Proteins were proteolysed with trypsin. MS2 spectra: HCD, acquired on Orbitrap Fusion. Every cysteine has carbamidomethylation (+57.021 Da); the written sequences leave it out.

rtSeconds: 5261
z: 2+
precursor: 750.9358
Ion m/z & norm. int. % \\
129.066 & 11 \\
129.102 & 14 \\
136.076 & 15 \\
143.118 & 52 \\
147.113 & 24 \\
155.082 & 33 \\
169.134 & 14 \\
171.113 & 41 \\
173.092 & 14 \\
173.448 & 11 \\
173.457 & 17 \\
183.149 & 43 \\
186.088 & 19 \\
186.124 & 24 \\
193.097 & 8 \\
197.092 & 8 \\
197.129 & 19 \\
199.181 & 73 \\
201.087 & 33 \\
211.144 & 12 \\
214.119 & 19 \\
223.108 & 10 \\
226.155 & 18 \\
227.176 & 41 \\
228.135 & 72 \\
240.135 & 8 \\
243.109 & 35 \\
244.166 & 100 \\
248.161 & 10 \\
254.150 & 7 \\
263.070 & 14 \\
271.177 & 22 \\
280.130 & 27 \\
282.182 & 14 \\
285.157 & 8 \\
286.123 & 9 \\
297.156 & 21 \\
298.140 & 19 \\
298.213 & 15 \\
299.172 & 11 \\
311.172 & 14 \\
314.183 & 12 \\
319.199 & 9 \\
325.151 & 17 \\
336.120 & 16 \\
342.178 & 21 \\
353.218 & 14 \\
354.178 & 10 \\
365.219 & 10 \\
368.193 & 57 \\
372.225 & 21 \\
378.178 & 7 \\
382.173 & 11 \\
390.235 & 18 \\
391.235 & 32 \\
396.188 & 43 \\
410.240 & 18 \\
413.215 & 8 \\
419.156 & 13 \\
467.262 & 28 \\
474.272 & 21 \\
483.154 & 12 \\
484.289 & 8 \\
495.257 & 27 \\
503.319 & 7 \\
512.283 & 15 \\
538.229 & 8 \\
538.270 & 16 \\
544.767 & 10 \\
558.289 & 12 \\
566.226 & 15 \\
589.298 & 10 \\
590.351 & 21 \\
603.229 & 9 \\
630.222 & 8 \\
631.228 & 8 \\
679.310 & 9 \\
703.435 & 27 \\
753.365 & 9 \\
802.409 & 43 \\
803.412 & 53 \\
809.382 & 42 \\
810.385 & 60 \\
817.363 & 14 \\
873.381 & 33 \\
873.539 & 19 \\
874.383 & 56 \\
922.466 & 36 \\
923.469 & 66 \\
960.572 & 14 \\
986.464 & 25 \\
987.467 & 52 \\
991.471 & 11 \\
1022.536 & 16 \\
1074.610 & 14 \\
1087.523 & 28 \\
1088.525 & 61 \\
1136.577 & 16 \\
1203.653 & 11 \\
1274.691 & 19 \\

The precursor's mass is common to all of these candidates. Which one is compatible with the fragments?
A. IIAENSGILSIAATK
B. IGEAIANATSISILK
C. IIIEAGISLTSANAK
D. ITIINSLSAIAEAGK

A
Matched b and y ions: 14 for A, 2 for B, 3 for C and 1 for D.

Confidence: high
Fragment ions: y1-H2O 129.102 | y1 147.113 | a2 199.181 | b2 227.176 | y2 248.161 | b3 298.213 | y3 319.199 | y4-H2O 372.225 | y4 390.235 | y5 503.319 | y6 590.351 | y7 703.435 | y9 873.539 | y10 960.572 | y11 1074.610 | y12 1203.653 | y13 1274.691